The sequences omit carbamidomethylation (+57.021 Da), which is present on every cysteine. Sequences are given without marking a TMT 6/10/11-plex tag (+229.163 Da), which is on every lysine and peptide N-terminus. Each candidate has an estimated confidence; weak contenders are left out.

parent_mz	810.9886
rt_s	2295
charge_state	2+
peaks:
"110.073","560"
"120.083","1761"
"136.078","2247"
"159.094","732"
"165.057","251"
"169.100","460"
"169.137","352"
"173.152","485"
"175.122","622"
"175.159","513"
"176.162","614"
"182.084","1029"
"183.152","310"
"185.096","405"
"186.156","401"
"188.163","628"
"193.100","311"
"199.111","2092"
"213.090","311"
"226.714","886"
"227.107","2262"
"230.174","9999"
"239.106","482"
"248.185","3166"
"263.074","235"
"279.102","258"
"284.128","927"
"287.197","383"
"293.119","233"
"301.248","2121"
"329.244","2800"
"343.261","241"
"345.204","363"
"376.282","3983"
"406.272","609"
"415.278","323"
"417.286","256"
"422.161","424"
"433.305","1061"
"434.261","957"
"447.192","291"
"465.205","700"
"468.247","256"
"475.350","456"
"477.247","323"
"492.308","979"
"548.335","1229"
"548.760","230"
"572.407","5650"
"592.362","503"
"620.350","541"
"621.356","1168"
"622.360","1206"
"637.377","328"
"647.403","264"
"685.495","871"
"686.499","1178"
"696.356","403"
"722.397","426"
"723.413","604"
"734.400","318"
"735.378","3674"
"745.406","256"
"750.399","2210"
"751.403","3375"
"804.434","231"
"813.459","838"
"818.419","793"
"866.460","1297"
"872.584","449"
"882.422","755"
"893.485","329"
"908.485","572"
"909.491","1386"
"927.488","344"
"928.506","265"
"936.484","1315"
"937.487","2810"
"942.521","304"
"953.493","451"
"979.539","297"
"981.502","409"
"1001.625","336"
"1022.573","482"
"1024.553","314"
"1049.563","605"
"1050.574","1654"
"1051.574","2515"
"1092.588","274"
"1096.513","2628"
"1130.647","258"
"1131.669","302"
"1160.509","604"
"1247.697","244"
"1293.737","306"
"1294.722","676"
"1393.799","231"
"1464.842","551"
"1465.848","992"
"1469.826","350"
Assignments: y1 +K = 376.28, y2 +V = 475.35, y3 +P = 572.41, y4 +L = 685.50, b1 +V = 329.24, b2 +Y = 492.31, b3 +E = 621.36, b4 +E = 750.40, b5 +W = 936.48, b6 +L = 1049.56, a1 = 301.25, a4 = 722.40, a5 = 908.49, int. YEE = 422.16, Imm-Y = 136.08, Imm-W = 159.09, tag ion = 230.17
First choice: VYEEWLPVK (confidence 99%)
PTMs: only the fixed ones | Elemental formula: C73[13C]8H123N13[15N]2O19 | Error: +18.4 ppm | Backbone bonds with an ion: 8 of 8 | Neutral mass: 1619.963 Da | Order not fixed by the main ion series: none

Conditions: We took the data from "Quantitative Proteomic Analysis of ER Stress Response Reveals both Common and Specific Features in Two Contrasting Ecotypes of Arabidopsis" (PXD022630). Sample origin: Arabidopsis thaliana. Recorded for this sample: material: whole seedlings. Digestion protease: trypsin. For these measurements the instrument was Q Exactive and fragmentation was done by HCD.